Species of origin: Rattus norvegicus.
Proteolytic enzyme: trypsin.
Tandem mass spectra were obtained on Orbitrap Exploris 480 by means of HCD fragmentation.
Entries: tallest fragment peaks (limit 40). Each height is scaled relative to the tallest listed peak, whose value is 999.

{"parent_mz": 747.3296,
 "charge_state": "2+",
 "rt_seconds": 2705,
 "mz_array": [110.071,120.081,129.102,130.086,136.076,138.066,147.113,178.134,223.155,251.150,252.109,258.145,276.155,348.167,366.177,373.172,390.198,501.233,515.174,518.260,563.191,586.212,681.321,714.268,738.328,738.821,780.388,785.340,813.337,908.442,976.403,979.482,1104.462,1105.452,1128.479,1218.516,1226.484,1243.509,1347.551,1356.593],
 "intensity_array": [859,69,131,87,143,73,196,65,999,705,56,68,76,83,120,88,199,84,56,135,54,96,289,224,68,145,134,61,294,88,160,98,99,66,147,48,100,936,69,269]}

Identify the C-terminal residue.
K, that is, lysine.

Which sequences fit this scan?
HIDC(mmts)AQVYQNEK
ID confidence: 99%
Next best: none in contention

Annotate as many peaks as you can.
ion	m/z
a2+	223.155
y10+	1243.509
imm H	110.071
b2+	251.150
b7+	813.337
y5+	681.321
y11+	1356.593
b6+	714.268
y3+	390.198
y1+	147.113
b8+	976.403
y9+	1128.479
prec-NH3++	738.821
imm Y	136.076
y4+	518.260
y6+	780.388
y1-H2O+	129.102
b3+	366.177
y10-NH3+	1226.484
b9+	1104.462
y8+	979.482
b5+	586.212
y3-NH3+	373.172
y7+	908.442
y1-NH3+	130.086
y4-NH3+	501.233
b3-H2O+	348.167
y2+	276.155
b11+	1347.551
y2-H2O+	258.145
prec-H2O++	738.328
a7+	785.340
b4+	515.174

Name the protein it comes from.
Aldo-keto reductase family 1 member B1 (Akr1b1, P07943), residues 42 to 53; the same sequence is also encoded elsewhere (other genes: 1).

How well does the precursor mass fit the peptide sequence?
We calculate m/z 747.3292, so the error is +0.5 ppm.

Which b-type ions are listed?
b2, b3, b4, b5, b6, b7, b8, b9 and b11.